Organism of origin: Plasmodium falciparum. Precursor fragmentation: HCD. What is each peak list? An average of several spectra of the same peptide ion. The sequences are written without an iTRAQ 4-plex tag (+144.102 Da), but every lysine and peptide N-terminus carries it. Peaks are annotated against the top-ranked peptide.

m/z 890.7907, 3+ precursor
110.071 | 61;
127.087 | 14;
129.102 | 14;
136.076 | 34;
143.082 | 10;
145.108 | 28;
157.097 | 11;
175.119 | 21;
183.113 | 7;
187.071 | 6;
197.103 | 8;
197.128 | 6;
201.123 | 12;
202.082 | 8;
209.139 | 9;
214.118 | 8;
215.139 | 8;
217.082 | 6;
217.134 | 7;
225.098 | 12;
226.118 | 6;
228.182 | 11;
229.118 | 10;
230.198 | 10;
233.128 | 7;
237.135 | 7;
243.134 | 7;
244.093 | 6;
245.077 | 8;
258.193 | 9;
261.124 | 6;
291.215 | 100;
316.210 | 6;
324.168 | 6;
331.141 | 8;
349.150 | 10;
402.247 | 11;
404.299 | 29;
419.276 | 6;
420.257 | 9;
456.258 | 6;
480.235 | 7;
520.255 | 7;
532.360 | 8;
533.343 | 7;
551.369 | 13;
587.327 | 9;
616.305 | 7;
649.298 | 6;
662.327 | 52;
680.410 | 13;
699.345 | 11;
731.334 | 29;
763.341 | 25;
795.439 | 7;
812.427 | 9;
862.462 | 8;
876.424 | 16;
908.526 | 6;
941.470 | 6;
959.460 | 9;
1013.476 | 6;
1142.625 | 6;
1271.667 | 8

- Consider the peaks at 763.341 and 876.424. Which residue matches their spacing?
  The peaks are 113.083 apart, matching leucine or isoleucine (L/I) with residue mass 113.084.

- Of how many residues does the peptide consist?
  The peptide is 20 residues long.

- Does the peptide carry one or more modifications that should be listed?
  Reportable modification: yes; oxidation on M2.

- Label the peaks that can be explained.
  291.215  y1 +K
404.299  y2 +L
551.369  y3 +F
680.410  y4 +E
795.439  y5 +D
908.526  y6 +L
1142.625  y8 +SF
1271.667  y9 +E
258.193  b1 +I
520.255  b3 +M(+15.99)D
649.298  b4 +E
763.341  b5 +N
876.424  b6 +I
456.258  b3-CH4SO
699.345  b5-CH4SO
812.427  b6-CH4SO
959.460  b7-H2O
230.198  a1
324.168  internal VSH
110.071  imm(H)
145.108  whole tag

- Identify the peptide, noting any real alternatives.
  IM(+15.99)DENITVSHVESFLDEFLK
Conf.: 0.99
Not ruled out: n/a

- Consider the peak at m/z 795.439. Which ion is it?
  m/z 795.439 is assigned as y5, that is, the last 5 residues (DEFLK), charge 1+.

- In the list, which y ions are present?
  y1, y2, y3, y4, y5, y6, y8 and y9.